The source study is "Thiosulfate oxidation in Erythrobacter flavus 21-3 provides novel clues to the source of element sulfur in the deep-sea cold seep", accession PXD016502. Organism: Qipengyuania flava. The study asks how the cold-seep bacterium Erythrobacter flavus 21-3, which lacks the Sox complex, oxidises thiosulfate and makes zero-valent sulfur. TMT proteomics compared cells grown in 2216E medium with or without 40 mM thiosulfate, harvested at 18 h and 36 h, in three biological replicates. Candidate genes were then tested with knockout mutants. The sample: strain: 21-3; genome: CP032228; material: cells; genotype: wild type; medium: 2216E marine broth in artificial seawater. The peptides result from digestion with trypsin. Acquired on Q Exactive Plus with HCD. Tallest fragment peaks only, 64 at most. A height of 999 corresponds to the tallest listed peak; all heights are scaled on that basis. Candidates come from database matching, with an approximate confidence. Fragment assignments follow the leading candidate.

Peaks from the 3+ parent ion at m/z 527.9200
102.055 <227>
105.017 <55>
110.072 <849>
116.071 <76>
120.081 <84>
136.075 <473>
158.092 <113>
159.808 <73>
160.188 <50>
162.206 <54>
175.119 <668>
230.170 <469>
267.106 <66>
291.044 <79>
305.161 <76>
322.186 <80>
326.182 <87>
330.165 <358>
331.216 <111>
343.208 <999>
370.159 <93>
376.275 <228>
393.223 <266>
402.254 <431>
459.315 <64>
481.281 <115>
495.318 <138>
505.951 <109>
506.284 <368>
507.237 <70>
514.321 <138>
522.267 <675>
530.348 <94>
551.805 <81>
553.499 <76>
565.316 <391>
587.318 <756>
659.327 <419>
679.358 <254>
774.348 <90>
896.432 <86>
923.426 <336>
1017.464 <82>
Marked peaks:
immonium E: 102.06
immonium H: 110.07
immonium F: 120.08
immonium Y: 136.08
y(1)-NH3: 158.09
y(1): 175.12
whole tag: 230.17
internal-HE: 267.11
y(2)-NH3: 305.16
y(2): 322.19
y(5)(2+): 330.17
b(1): 331.22
y(3): 393.22
b(2): 402.25
y(4): 522.27
b(3): 565.32
y(5): 659.33
b(4): 679.36
y(6): 774.35
b(6): 923.43
ID: (+229.16)-TAYNEDHEAFR (very high, 99%)
Modified residues: a TMT 6/10/11-plex tag on the N-terminus
Mass error: -2.6 ppm
Share of listed intensity explained: 62%
Bond coverage: 10 of 10
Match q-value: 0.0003
Observed mass: 1580.738 Da
Residues the ladder does not order: none